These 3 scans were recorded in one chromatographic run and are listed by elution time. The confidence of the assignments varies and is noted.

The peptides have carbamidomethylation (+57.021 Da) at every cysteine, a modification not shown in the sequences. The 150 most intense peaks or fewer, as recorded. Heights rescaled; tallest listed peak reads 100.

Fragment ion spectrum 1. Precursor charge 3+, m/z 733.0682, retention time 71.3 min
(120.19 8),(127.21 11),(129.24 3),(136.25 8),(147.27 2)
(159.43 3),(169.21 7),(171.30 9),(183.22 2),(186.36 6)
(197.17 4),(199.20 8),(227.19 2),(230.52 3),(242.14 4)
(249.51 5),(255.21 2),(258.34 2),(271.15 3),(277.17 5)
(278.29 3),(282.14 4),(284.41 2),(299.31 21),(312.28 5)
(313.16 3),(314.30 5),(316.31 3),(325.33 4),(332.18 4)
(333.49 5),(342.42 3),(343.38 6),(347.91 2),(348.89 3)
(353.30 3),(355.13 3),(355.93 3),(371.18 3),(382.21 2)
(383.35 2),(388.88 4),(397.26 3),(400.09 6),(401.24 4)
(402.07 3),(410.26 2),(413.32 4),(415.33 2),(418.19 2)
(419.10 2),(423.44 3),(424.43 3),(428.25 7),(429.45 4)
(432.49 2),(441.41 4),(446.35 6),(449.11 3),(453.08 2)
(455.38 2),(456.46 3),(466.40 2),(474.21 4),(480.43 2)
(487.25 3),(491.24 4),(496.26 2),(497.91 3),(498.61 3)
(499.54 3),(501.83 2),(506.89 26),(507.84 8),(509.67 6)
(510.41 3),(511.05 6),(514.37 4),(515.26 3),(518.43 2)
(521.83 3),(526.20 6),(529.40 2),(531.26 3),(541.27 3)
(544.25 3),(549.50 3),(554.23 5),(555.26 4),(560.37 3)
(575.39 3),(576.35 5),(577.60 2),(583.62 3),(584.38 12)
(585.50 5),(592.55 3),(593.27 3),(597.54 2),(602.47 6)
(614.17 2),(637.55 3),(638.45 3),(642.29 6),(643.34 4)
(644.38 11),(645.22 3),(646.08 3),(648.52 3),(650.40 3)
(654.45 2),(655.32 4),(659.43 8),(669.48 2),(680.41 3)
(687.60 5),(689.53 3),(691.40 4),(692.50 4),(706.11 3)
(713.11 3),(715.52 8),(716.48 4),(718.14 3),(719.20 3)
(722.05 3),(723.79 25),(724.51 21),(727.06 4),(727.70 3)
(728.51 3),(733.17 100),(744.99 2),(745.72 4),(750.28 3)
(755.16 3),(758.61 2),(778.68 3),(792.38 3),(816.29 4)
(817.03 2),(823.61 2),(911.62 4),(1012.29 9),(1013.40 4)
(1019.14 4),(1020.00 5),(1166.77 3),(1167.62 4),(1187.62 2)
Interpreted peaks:
  644.38 y5
  816.29 y7 +AT
  1012.29 y9 +PV
  506.89 y9^2
  592.55 y10^2 +K(+43.01)
  722.05 y13^2 +TGT
  778.68 y14^2 +L
  199.20 b2 +VV
  314.30 b3 +D
  514.37 b5 +SL
  642.29 b6 +Q
  691.40 b13^2
  171.30 a2
  645.22 y5 iso1
  1013.40 y9 iso1
Interpretation: VVDSLQLTGTK(+43.01)PVATPVDWK - 90%
Modifications: carbamylation on K11 | Precursor error: +1.7 ppm | Intensity explained: 13% | Bond coverage: 9 of 19 | Neutral mass: 2196.183 Da | Residues whose order the peaks leave open: S4-L5, T8-T10, P12-V13, A14-T15, P16-K20

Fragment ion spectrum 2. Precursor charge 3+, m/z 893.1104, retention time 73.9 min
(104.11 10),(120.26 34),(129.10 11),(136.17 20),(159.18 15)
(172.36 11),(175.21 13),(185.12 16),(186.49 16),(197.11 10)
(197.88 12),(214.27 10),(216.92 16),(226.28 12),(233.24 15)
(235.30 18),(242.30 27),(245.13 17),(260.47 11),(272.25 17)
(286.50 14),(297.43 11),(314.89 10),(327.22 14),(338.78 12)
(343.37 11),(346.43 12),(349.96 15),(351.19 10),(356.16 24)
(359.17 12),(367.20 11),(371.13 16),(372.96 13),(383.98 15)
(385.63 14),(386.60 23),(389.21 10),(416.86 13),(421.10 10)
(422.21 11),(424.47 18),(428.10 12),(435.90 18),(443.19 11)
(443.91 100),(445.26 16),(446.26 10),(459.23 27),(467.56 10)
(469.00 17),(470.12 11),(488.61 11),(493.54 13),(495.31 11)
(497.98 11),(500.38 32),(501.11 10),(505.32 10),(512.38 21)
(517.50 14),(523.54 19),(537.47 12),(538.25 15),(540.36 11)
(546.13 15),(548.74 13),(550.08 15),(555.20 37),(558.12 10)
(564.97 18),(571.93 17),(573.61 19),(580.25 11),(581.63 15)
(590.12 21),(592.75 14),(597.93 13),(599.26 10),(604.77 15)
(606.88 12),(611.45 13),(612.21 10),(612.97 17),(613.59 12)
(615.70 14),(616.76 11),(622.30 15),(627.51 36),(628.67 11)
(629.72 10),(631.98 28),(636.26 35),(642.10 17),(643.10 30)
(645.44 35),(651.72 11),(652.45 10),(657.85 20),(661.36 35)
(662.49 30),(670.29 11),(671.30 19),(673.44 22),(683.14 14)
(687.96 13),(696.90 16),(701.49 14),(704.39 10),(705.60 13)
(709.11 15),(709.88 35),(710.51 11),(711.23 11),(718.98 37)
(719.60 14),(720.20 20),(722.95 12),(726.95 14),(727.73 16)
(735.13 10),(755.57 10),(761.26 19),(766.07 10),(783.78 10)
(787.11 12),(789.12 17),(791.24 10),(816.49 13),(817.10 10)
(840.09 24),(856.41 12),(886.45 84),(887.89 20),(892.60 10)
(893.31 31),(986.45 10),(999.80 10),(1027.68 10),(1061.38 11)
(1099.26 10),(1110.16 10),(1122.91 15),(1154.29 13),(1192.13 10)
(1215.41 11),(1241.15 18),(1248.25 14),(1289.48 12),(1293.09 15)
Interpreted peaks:
  175.21 y1 +R
  459.23 y4 +GLN
  661.36 y6 +AM
  886.45 y8 +PQ
  443.91 y8^2
  500.38 y9^2 +L
  670.29 b5
  1289.48 b11
  645.44 b11^2
  718.98 b12^2 +F
  636.26 b11-H2O^2
  709.88 b12-H2O^2
  104.11 immonium M
  120.26 immonium F
  136.17 immonium Y
Interpretation: EQQHFGQPSSYFLQLPQAMGLNR via the M+1 peak - 85%
Modifications: none | Intensity explained: 21% | Bond coverage: 8 of 22 | Neutral mass: 2676.309 Da (M+1 peak) | Residues whose order the peaks leave open: E1-F5, G6-Y11, L13-Q14, P16-Q17, A18-M19, G20-N22

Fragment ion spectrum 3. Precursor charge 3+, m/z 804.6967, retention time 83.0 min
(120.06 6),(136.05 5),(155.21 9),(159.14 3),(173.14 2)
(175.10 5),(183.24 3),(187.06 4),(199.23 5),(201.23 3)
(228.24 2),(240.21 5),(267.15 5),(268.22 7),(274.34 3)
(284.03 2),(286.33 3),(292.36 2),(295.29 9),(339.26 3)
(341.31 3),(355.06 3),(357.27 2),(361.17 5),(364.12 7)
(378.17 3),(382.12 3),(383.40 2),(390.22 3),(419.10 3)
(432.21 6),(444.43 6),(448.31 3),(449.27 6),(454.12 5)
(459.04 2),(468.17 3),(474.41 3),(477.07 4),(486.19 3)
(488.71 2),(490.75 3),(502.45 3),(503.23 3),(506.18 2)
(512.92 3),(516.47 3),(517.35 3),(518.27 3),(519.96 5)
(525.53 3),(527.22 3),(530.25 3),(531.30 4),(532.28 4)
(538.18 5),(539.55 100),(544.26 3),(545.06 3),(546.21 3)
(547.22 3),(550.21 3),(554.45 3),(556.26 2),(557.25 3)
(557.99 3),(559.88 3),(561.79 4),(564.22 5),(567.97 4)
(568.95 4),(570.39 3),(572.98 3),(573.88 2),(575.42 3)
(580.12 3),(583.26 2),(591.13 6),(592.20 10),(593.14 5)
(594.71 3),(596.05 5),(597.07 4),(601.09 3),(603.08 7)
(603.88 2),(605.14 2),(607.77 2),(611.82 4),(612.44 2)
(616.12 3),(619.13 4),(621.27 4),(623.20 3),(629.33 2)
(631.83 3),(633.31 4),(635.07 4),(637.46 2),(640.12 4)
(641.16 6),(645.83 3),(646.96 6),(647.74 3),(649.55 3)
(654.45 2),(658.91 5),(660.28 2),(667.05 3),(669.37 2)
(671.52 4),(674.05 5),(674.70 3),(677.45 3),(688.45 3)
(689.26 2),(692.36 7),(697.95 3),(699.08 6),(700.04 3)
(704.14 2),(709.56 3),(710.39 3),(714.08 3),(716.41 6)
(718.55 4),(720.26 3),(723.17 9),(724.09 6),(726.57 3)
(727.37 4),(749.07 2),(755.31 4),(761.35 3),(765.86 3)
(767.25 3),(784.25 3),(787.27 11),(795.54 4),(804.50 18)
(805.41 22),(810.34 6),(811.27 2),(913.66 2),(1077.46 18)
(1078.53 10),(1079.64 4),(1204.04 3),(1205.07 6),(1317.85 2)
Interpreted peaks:
  175.10 y1 +R
  361.17 y3 +AD
  432.21 y4 +A
  592.20 y5 +C
  723.17 y6 +M
  810.34 y7 +S
  1077.46 y10 +PGL
  539.55 y10^2
  295.29 b2 +MY
  382.12 b3 +S
  120.06 immonium F
  136.05 immonium Y
  593.14 y5 iso1
  811.27 y7 iso1
Interpretation: MYSIN(+0.98)GYTFGSLPGLSMCAADR - 40%
Neutral mass: 2411.068 Da

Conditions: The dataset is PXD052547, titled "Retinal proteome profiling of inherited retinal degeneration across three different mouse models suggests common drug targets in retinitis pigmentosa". Sample organism: Mus musculus. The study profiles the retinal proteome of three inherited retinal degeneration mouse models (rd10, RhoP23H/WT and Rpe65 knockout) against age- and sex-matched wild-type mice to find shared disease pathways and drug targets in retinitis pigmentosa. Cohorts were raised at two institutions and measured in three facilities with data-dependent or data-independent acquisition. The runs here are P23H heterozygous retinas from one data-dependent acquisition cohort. The digest was prepared with trypsin. MS/MS on Orbitrap Fusion Lumos, fragmentation by HCD. Low-resolution MS/MS; allow 0.5 m/z on fragment masses.